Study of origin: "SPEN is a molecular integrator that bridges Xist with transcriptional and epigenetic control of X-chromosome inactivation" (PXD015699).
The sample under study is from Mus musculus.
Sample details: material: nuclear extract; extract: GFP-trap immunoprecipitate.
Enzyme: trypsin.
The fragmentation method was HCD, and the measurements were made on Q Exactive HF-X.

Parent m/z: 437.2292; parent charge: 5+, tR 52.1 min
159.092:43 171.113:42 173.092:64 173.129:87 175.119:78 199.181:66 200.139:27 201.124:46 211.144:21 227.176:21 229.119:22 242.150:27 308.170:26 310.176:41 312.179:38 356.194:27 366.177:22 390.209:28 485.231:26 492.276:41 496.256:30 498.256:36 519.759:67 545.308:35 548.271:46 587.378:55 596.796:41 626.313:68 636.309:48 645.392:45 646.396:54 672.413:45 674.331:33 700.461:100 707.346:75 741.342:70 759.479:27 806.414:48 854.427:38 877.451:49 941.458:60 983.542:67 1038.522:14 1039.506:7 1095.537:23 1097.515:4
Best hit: AVAVHQAEALPGPSLDQWHR, probability 99%
Theoretical neutral mass: 2181.1079 Da
Matched intensity: 40%
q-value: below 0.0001
Protein: ADP-ribosylation factor-like protein 6-interacting protein 4 (Arl6ip4, Q9JM93)
Protein's organism: Mus musculus
Measured neutral mass: 2181.110 Da
Identified fragments: 175.119 (y1) | 312.179 (y2) | 498.256 (y3) | 626.313 (y4) | 741.342 (y5) | 854.427 (y6) | 941.458 (y7) | 519.759 (y8(2+)) | 1095.537 (y9) | 548.271 (y9(2+)) | 596.796 (y10(2+)) | 171.113 (b2) | 242.150 (b3) | 806.414 (b8) | 877.451 (b9) | 308.170 (internal-AVH) | 159.092 (imm(W))